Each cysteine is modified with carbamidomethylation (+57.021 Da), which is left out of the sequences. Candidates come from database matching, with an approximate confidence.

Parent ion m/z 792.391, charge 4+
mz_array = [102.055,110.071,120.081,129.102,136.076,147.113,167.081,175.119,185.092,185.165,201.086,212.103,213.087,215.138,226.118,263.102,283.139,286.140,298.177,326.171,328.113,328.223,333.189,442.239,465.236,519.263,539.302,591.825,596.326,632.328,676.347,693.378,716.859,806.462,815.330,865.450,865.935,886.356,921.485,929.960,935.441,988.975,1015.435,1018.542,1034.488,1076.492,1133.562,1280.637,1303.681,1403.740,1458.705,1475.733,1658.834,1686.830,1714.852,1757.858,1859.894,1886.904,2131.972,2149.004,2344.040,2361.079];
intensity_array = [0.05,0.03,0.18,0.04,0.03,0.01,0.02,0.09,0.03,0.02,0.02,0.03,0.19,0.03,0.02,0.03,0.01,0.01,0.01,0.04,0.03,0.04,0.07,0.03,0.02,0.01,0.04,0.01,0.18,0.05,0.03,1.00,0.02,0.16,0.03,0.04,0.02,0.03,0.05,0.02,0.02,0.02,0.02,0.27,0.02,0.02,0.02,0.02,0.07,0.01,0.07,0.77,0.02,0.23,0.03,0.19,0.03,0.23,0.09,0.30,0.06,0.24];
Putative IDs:
* (+43.01)-ELRPQGSARPQPDPNAEFDPDLPGGGLHR (prob. 0.85)
PTMs: carbamylation on the N-terminus
Molecular formula: C135H208N44O45
Calculated mass: 3165.5340 Da
Intensity explained: 87%
Bonds covered: 14 of 28
Precursor neutral mass: 3165.535 Da
Ion assignments:
102.055 → imm E
110.071 → imm H
120.081 → imm F
175.119 → y1+
185.092 → internal PD-CO
201.086 → internal AE
212.103 → internal PN
213.087 → internal PD
226.118 → internal PQ
263.102 → internal FD
283.139 → internal PQG
286.140 → b2+
326.171 → internal PDL
328.113 → internal DPD
442.239 → b3+
519.263 → internal PGGGLH
596.326 → y6+
632.328 → b11++
676.347 → y7-NH3+
693.378 → y7+
806.462 → y8+
921.485 → y9+
935.441 → b17-NH3++
1018.542 → y10+
1133.562 → y11+
1280.637 → y12+
1458.705 → b13-NH3+
1475.733 → b13+
1658.834 → a15+
1686.830 → b15+
1757.858 → b16+
1886.904 → b17+
2131.972 → b19-NH3+
2149.004 → b19+
2344.040 → b21-NH3+
2361.079 → b21+

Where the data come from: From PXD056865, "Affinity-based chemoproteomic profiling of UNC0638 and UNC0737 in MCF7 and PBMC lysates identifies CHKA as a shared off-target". Species of origin: Homo sapiens. Sample conditions: strain: MCF7; material: whole cell lysate; extract: affinity pull-down on immobilised UNC0965 (biotinylated UNC0638). Enzymatic digestion was performed using trypsin. Mass spectrometer: Q Exactive. Processing: isotope clusters collapsed and converted to charge 1; other peaks left as measured.